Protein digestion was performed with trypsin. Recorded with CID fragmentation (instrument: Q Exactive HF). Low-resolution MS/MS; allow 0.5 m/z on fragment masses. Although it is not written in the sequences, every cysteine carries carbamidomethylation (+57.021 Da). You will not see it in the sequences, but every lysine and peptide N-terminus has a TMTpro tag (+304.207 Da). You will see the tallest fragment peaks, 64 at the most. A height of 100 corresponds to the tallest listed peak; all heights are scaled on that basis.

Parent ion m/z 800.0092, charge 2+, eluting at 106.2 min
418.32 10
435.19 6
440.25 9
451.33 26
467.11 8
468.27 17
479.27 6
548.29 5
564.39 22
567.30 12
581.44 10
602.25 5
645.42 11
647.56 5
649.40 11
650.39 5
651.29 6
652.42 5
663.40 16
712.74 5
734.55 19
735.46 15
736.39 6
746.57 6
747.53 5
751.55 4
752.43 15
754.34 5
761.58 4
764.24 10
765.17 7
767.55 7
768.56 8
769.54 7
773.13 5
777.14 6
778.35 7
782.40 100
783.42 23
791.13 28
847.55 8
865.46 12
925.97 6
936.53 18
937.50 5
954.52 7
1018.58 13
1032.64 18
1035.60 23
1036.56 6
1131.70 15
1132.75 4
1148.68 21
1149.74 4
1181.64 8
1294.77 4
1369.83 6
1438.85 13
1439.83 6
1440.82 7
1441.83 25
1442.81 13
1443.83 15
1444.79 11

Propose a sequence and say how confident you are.
YVGQLAVLK, 99%

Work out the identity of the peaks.
440.25: a1+ | 451.33: y1+ | 468.27: b1+ | 564.39: y2+ | 567.30: b2+ | 645.42: y3-H2O+ | 663.40: y3+ | 734.55: y4+ | 752.43: b4+ | 791.13: precursor-H2O++ | 865.46: b5+ | 936.53: b6+ | 937.50: b6+ M+1 | 1018.58: b7-NH3+ | 1032.64: y7+ | 1035.60: b7+ | 1036.56: b7+ M+1 | 1131.70: y8+ | 1132.75: y8+ M+1 | 1148.68: b8+ | 1149.74: b8+ M+1

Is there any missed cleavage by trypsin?
No, none.

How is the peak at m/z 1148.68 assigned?
The signal at m/z 1148.68 corresponds to b8+, namely the first 8 residues (YVGQLAVL), charge 1+.

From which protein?
Kinesin-like protein KIF14 (KIF14, Q15058), residues 1384 to 1392.